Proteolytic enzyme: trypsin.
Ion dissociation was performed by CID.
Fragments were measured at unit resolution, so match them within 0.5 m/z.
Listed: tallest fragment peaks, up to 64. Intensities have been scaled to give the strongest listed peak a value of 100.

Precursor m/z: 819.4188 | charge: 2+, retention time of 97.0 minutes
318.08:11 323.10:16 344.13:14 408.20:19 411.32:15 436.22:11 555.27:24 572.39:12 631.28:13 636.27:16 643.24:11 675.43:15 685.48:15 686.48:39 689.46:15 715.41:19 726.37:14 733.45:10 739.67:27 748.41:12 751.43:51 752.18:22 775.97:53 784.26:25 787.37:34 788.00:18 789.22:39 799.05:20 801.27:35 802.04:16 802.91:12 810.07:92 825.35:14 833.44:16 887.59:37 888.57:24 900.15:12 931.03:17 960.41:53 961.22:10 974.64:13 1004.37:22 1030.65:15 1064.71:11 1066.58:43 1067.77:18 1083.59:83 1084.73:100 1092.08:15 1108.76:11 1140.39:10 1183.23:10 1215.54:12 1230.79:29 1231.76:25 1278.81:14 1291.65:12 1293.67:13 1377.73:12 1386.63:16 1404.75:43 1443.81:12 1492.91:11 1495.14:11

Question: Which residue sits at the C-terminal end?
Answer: Residue: lysine (K).

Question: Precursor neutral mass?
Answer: Using (m/z − 1.00728) × 2, the mass is 1636.823 Da.

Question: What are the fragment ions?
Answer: 572.39 [y5] | 685.48 [y6] | 887.59 [y8] | 1083.59 [y10] | 1230.79 [y11] | 1377.73 [y12] | 689.46 [y12 2+] | 408.20 [b3] | 555.27 [b4] | 751.43 [b6] | 1066.58 [b9] | 1291.65 [b11] | 1404.75 [b12] | 733.45 [b6-H2O] | 810.07 [precursor-H2O 2+] | 888.57 [y8 isotope] | 1067.77 [b9 isotope] | 1231.76 [y11 isotope]

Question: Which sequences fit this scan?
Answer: M[Oxidation]LM[Oxidation]FPVSDLPQLSK - 99%